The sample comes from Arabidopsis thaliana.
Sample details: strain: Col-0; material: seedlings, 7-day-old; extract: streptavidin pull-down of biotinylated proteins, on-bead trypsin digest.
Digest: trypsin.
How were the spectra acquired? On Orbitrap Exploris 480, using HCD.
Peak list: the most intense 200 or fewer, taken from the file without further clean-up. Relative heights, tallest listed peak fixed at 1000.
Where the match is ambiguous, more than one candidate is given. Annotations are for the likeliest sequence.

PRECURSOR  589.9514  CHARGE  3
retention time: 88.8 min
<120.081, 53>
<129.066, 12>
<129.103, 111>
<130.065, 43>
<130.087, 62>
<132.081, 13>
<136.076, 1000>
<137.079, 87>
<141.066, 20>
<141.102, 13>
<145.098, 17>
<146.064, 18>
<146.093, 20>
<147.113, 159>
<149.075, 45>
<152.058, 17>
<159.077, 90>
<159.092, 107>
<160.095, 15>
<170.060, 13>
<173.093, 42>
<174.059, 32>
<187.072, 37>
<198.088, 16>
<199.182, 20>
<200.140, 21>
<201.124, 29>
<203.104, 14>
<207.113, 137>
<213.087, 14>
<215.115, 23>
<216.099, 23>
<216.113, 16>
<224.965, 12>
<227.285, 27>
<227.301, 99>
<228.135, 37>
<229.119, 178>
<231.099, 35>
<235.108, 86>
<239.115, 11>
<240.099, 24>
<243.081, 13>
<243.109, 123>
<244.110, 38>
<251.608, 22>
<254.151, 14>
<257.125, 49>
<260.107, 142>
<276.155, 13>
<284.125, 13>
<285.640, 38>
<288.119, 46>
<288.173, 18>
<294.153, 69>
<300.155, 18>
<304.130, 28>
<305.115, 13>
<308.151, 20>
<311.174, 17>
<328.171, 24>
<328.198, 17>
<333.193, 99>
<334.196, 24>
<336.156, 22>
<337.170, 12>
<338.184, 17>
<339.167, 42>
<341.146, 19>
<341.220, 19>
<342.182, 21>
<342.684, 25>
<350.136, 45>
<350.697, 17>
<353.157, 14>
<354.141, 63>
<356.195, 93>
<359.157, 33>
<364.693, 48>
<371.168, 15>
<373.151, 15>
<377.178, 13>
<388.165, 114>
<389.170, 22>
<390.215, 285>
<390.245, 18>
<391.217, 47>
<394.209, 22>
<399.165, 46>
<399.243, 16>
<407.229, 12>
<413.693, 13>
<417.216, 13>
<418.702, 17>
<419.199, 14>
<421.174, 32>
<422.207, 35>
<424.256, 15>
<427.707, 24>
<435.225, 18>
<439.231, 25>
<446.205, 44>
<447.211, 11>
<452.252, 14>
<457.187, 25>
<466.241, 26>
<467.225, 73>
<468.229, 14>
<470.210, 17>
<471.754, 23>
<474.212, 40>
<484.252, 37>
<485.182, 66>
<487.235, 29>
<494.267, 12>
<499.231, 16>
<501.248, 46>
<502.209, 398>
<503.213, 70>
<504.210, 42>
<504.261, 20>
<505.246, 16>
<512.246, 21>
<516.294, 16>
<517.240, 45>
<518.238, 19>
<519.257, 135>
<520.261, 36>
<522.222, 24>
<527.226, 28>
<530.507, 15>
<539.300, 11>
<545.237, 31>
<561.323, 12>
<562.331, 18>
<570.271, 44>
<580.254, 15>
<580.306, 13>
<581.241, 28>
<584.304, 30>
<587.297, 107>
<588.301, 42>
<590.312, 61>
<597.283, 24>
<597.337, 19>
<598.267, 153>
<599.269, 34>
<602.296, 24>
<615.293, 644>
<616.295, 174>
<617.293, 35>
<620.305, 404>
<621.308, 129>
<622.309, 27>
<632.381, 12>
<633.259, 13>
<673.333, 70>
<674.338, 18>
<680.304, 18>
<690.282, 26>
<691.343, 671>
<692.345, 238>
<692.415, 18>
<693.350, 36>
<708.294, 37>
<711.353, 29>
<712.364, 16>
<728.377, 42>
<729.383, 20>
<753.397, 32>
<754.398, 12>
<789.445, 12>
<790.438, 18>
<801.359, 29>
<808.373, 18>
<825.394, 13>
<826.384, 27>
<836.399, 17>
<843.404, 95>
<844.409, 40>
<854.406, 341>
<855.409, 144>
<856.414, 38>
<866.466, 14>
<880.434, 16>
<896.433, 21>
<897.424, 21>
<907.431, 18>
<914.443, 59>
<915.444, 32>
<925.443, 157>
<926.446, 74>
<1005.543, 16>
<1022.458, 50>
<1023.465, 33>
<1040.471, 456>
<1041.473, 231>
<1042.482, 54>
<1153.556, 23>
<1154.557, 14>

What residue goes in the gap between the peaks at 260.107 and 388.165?
Observed 128.058, residue mass 128.059, matched to glutamine (Q).

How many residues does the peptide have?
Length: 15 residues.

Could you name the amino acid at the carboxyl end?
Lysine, i.e. K.

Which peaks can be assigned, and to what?
136.076 (Y immonium), 691.343 (y6), 615.293 (b5), 1040.471 (y9), 620.305 (y5), 502.209 (b4), 854.406 (y7), 390.215 (y3), 692.345 (y6 isotope), 1041.473 (y9 isotope), 229.119 (internal-ID), 616.295 (b5 isotope), 147.113 (y1), 925.443 (y8), 598.267 (b5-NH3), 855.409 (y7 isotope), 260.107 (b2), 207.113 (internal-AY-CO), 519.257 (y4), 621.308 (y5 isotope), 243.109 (internal-QN), 388.165 (b3), 129.103 (y1-H2O), 587.297 (a5), 159.092 (W immonium), 333.193 (y2), 843.404 (b7), 356.195 (internal-QNL), 159.077 (internal-DA-CO), 137.079 (Y immonium isotope), 235.108 (internal-AY), 926.446 (y8 isotope), 503.213 (b4 isotope), 673.333 (y6-H2O), 485.182 (b4-NH3), 130.087 (y1-NH3), 914.443 (b8), 1042.482 (y9 2nd isotope), 1022.458 (y9-H2O), 257.125 (internal-QQ), 391.217 (y3 isotope), 288.119 (internal-TEG), 501.248 (y4-H2O), 350.136 (internal-DAY), 173.093 (internal-AT), 588.301 (a5 isotope), 728.377 (b6), 844.409 (b7 isotope), 474.212 (a4), 856.414 (y7 2nd isotope), 244.110 (internal-GW), 484.252 (internal-QQNL), 187.072 (internal-DA), 228.135 (internal-NL), 520.261 (y4 isotope), 693.350 (y6 2nd isotope), 231.099 (internal-TE), 617.293 (b5 2nd isotope), 599.269 (b5-NH3 isotope), 359.157 (internal-ATEG), 1023.465 (y9-H2O isotope), 421.174 (internal-DAYA), 915.444 (b8 isotope), 201.124 (internal-ID-CO), 711.353 (b6-NH3), 622.309 (y5 2nd isotope), 826.384 (b7-NH3), 602.296 (y5-H2O), 427.707 (y7++), 597.283 (b5-H2O), 334.196 (y2 isotope), 215.115 (internal-QN-CO), 1153.556 (y10), 336.156 (internal-YAT), 389.170 (b3 isotope), 200.140 (internal-NL-CO), 897.424 (b8-NH3), 896.433 (b8-H2O), 729.383 (b6 isotope), 341.220 (internal-NLI), 300.155 (internal-IDA), 674.338 (y6-H2O isotope), 907.431 (y8-H2O), 145.098 (internal-AT-CO), 418.702 (y7-H2O++), 836.399 (y7-H2O), 216.113 (internal-GW-CO), 371.168 (internal-QQN), 373.151 (internal-EGW), 160.095 (W immonium isotope), 213.087 (internal-TE-H2O), 203.104 (internal-TE-CO), 1154.557 (y10 isotope), 243.081 (b2-NH3), 825.394 (b7-H2O), 337.170 (y6-H2O++)

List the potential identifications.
{"MQQNLIDAYATEGWK": "99%"}

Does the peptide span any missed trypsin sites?
No missed cleavages.

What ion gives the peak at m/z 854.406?
Peak at m/z 854.406, assigned y7: the last 7 residues (YATEGWK), charge 1+.